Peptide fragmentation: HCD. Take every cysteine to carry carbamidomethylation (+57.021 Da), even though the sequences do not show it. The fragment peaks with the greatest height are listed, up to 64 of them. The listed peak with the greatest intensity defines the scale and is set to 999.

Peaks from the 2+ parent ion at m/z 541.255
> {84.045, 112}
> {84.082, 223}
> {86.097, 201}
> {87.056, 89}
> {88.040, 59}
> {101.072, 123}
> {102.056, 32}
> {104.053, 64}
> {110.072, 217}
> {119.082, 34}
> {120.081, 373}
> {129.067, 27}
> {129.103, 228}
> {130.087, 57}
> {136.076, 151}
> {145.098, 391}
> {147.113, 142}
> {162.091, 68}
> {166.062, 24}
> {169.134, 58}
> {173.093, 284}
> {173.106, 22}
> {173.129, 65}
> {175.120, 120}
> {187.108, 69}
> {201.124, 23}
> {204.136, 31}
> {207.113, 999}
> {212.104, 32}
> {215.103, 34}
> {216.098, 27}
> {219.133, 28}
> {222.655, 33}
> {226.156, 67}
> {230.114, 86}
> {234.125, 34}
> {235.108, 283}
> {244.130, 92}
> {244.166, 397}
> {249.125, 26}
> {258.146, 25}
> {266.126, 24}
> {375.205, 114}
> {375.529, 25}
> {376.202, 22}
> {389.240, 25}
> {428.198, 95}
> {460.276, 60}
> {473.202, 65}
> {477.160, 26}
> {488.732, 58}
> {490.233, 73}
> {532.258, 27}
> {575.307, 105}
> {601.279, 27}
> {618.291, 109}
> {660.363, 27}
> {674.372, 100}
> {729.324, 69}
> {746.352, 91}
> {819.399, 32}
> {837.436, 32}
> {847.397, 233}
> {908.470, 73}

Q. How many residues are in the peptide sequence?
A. 9 residues in total.

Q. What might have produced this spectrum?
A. SFTQQDMPK, almost certain

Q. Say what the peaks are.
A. 147.113 is y1 | 244.166 is y2 | 375.205 is y3 | 490.233 is y4 | 618.291 is y5 | 746.352 is y6 | 847.397 is y7 | 235.108 is b2 | 129.103 is y1-18 | 130.087 is y1-17 | 226.156 is y2-18 | 473.202 is y4-17 | 729.324 is y6-17 | 488.732 is y8-18(2+) | 207.113 is a2 | 212.104 is int(TQ-18) | 230.114 is int(TQ) | 249.125 is int(FT) | 84.045 is imm(Q-17) | 84.082 is imm(K-17) | 88.040 is imm(D) | 101.072 is imm(Q) | 104.053 is imm(M) | 120.081 is imm(F)

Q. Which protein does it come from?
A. Sentrin-specific protease 3 (SENP3, Q9H4L4), residues 550 to 558.

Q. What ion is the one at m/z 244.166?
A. Identity of m/z 244.166: y2 - the last 2 residues (PK), charge 1+.